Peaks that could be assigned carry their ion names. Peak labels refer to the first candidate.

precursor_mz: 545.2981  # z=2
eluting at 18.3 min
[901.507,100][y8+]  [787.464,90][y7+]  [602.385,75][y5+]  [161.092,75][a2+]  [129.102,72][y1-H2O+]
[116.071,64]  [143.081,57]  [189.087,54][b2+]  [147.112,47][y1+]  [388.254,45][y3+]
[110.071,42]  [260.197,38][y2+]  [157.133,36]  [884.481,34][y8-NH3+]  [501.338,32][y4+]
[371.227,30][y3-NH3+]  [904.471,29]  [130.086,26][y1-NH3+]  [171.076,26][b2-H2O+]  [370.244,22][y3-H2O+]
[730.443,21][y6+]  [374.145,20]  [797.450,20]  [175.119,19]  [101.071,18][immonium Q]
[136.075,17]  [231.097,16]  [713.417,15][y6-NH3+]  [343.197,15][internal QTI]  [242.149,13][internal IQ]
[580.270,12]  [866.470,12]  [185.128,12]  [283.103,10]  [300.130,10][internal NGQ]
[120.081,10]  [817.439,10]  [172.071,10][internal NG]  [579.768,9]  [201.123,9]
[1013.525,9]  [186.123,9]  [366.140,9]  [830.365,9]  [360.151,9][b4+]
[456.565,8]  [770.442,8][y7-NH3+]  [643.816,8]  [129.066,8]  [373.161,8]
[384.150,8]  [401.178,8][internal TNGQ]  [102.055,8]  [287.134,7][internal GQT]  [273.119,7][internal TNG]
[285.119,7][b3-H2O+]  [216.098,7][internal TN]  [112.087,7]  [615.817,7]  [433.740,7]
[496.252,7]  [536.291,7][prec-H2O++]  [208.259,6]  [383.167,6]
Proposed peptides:
1) STNGQTIQLK (0.99)
Mods: none; Theoretical neutral mass: 1088.5826 Da; Cleavages seen: 8 of 9; From protein: Osteomodulin (OMD, Q99983); Location: 367-376; Organism: Homo sapiens

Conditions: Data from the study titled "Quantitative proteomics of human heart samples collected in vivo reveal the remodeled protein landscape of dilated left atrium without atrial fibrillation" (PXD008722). The origin of the sample is Homo sapiens. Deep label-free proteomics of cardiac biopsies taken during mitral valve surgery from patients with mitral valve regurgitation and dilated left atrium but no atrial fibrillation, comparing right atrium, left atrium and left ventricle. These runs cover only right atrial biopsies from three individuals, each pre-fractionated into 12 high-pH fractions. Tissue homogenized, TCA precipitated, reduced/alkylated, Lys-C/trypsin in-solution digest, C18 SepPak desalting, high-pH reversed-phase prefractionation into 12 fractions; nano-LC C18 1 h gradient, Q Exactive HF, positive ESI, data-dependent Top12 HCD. The sample: material: right atrium biopsy; clinical group: mitral valve regurgitation; fraction: 12. The protein sample was treated with trypsin for digestion. Method used for fragmentation: HCD.